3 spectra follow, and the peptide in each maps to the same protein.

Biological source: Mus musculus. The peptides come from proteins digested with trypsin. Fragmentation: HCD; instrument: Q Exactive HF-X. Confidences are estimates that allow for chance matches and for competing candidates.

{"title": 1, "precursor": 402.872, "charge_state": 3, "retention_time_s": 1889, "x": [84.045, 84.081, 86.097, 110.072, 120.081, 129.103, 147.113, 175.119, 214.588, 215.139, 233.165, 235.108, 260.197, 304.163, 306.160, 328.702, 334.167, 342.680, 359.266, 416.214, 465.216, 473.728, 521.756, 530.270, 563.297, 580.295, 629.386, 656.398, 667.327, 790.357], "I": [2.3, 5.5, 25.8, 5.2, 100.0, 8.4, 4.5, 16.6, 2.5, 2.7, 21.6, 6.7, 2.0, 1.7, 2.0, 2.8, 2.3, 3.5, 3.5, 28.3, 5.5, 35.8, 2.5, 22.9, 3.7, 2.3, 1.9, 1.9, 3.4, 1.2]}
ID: FLDFSHRER
How sure: high
Competing matches: n/a
Fragment assignments: 84.045 imm E-H2O | 86.097 imm L/I | 110.072 imm H | 120.081 imm F | 175.119 y1 | 233.165 a2 | 235.108 int. FS | 304.163 y2 | 334.167 y5-NH3²⁺ | 342.680 y5²⁺ | 416.214 y6²⁺ | 465.216 y7-NH3²⁺ | 473.728 y7²⁺ | 521.756 y8-NH3²⁺ | 530.270 y8²⁺ | 580.295 y4-NH3 | 667.327 y5-NH3

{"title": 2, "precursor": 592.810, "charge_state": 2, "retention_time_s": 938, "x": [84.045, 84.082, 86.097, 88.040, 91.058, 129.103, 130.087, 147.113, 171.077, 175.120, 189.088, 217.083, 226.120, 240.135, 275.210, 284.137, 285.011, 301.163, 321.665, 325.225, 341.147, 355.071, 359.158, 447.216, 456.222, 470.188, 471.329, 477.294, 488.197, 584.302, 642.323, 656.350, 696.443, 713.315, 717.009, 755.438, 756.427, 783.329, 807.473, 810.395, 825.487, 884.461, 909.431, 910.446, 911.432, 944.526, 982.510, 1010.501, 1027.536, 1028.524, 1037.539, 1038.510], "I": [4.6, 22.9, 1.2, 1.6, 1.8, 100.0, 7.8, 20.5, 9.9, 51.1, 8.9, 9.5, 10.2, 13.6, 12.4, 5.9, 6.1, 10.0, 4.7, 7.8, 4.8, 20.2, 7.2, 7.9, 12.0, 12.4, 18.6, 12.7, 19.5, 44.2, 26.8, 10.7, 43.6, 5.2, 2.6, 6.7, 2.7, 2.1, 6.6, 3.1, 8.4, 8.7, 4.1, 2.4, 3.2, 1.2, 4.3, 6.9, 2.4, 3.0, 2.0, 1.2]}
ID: SGREVSGHTVR
How sure: high
Competing matches: n/a
Fragment assignments: 84.045 imm E-H2O | 175.120 y1 | 284.137 b3-NH3 | 301.163 b3 | 447.216 b9-H2O²⁺ | 456.222 b9²⁺ | 584.302 precursor-NH3²⁺ | 656.350 y6 | 810.395 b8 | 884.461 y8 | 911.432 b9 | 982.510 a10 | 1010.501 b10

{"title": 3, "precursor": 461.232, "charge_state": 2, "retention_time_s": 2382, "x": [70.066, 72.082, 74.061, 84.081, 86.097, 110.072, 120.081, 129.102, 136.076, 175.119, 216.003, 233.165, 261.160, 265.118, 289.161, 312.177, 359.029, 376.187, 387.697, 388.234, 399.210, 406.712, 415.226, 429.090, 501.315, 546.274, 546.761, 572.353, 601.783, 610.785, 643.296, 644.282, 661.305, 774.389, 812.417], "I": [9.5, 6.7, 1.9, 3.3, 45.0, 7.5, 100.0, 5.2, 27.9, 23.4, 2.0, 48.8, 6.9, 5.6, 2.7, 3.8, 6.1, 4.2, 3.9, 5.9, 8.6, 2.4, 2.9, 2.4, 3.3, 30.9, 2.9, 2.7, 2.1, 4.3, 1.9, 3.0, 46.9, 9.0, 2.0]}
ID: FLDFSHR
How sure: high
Competing matches: n/a
Fragment assignments: 86.097 imm L/I | 110.072 imm H | 120.081 imm F | 175.119 y1 | 233.165 a2 | 261.160 b2 | 312.177 y2 | 376.187 b3 | 387.697 y6²⁺ | 399.210 y3 | 546.274 y4 | 643.296 y5-H2O | 644.282 y5-NH3 | 661.305 y5 | 774.389 y6

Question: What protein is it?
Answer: SAFB-like transcription modulator (Sltm, Q8CH25).

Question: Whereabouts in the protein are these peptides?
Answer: FLDFSHR (766-772), FLDFSHRER (766-774), SGREVSGHTVR (901-911).

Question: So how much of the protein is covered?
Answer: The sequence coverage is 20 of 1031 residues, equal to 2%.